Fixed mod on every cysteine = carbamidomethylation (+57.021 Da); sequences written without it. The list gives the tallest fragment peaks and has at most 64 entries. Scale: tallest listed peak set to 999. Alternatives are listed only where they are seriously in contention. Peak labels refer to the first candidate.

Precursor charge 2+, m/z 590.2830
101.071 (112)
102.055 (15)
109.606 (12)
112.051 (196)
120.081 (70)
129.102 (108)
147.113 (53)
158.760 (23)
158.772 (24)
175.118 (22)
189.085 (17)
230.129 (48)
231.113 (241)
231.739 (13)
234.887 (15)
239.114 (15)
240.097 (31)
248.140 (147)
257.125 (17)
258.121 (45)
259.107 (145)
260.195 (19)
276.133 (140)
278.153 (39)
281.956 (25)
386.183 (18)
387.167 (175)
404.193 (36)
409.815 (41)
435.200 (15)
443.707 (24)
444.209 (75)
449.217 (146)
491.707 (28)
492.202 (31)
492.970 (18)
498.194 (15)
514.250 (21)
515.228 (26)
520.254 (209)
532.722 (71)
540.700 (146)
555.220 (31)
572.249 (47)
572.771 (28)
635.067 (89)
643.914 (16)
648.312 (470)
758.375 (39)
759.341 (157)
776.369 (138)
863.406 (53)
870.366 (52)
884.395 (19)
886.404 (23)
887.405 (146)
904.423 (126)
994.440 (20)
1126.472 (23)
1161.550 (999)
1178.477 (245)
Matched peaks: y1 +K = 147.11, y2 +M = 278.15, y4 +GN = 449.22, y5 +A = 520.25, y7 +GA = 648.31, y8 +Q = 776.37, y9 +Q = 904.42, b2 +QF = 276.13, b3 +Q = 404.19, y1-18 = 129.10, y8-17 = 759.34, y9-17 = 887.41, y9-17^2 = 444.21, b2-18 = 258.12, b2-17 = 259.11, b3-18 = 386.18, b3-17 = 387.17, b4-17 = 515.23, b5-17 = 572.25, b9-18 = 884.40, a1 = 101.07, a2 = 248.14, internal-QQ = 257.13, imm. F = 120.08
Rank 1: QFQQGAAGNMK
Confidence: high, 99%
Modifications: none
Molecular formula: C49H78N16O16S
Mass error: +1.0 ppm
Explained intensity: 49%
Cleavages seen: 7 of 10
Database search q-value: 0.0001
Protein match: Signal recognition particle subunit SRP54 (SRP54, P61011)
Position in protein: 486-496

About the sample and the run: Species: Homo sapiens. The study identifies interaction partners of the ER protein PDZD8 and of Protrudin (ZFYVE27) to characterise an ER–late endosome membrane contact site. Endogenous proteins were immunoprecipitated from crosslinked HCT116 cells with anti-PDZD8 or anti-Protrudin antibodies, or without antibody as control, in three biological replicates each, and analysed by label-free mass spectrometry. Experimental condition: strain: HCT116; material: cells; treatment: DSP crosslinking; extract: immunoprecipitation, on-bead tryptic digest. Proteolysis was carried out with trypsin. Instrument: Q Exactive Plus. Processing: isotope clusters collapsed and converted to charge 1; other peaks left as measured.